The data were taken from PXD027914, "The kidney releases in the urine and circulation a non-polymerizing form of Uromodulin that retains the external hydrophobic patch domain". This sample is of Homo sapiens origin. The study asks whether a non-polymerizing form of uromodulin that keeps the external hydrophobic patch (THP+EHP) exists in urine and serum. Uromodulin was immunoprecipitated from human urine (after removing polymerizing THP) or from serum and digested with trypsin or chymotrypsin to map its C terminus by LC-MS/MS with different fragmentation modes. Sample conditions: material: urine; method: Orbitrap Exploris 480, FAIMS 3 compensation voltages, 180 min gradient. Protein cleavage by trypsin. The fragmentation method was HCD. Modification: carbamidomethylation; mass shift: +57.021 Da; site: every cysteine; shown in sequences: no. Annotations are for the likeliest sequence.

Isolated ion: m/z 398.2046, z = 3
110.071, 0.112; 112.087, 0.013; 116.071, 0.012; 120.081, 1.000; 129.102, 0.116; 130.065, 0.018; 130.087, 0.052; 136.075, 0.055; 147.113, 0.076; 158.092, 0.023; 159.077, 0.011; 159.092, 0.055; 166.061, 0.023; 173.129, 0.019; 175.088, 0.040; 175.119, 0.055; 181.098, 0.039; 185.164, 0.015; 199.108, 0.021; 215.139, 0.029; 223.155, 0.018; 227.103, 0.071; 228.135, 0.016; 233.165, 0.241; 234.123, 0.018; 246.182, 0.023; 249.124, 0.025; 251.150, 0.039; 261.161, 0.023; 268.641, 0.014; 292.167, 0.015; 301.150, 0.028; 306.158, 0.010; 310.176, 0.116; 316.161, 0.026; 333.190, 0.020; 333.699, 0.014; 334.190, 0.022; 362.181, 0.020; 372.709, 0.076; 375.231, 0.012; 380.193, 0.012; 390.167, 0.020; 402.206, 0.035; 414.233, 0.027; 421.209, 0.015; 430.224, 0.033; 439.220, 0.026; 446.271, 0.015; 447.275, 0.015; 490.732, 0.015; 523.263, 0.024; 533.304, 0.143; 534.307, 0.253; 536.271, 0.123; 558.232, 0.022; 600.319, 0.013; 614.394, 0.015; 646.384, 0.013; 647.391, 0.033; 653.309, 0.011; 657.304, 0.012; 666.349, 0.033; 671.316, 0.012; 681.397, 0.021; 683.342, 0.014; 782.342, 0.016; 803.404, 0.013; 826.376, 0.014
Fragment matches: 147.11 y1 +K, 246.18 y2 +V, 375.23 y3 +E, 666.35 y5 +YQ, 803.40 y6 +H, 402.21 y6++, 523.26 y8++ +EL, 129.10 y1-H2O, 130.09 y1-NH3, 249.12 a2, 223.16 int(LH-CO), 251.15 int(LH), 362.18 int(ELH-H2O), 380.19 int(ELH), 558.23 int(HYQE), 110.07 imm H, 120.08 imm F, 136.08 imm Y
Sequences that fit:
#1 FELHYQEVK: 80%
#2 other: 20%
Precursor neutral mass: 1191.592 Da